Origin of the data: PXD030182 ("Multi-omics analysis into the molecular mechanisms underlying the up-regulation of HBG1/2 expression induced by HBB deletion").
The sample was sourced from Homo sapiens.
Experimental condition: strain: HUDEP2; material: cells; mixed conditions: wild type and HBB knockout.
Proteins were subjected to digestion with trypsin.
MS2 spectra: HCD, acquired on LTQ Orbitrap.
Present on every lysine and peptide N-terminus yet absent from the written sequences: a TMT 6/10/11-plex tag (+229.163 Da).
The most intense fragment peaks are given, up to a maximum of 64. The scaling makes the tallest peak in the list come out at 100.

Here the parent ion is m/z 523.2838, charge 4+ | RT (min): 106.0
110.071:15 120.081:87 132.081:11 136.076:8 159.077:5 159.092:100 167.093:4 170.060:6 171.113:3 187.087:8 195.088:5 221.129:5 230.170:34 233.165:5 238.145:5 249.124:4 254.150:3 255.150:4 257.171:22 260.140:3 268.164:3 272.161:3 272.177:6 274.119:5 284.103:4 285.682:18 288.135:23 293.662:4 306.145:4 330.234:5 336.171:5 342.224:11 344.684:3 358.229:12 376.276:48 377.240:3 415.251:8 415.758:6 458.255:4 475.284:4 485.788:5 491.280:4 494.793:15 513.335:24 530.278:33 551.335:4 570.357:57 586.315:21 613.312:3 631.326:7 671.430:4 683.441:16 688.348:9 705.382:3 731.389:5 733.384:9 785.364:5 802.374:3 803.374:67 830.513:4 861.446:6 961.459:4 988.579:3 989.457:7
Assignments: 376.276: y1 +K, 513.335: y2 +H, 257.171: y2^2+, 570.357: y3 +G, 285.682: y3^2+, 683.441: y4 +L, 342.224: y4^2+, 830.513: y5 +F, 415.758: y5^2+, 988.579: y7 +GT, 494.793: y7^2+, 551.335: y8^2+ +I, 358.229: b1 +Q, 415.251: b2 +G, 530.278: b3 +D, 631.326: b4 +T, 688.348: b5 +G, 803.374: b6 +D, 989.457: b7 +W, 485.788: y7-18^2+, 613.312: b4-18, 785.364: b6-18, 330.234: a1, 961.459: a7, 159.077: int(TG), 167.093: int(GH-28), 171.113: int(IG), 195.088: int(GH), 221.129: int(TF-28), 249.124: int(TF), 254.150: int(IGT-18), 272.161: int(IGT), 288.135: int(GTF-18), 306.145: int(GTF), 110.071: imm H, 120.081: imm F, 159.092: imm W, 230.170: intact tag
Peptide: QGDTGDWIGTFLGHK 99%
Bonds covered: 13 of 14; Source protein: Serine-threonine kinase receptor-associated protein (STRAP, Q9Y3F4); Residues: 45-59; Organism: Homo sapiens; Observed mass: 2089.106 Da; Order taken from the database: G9-T10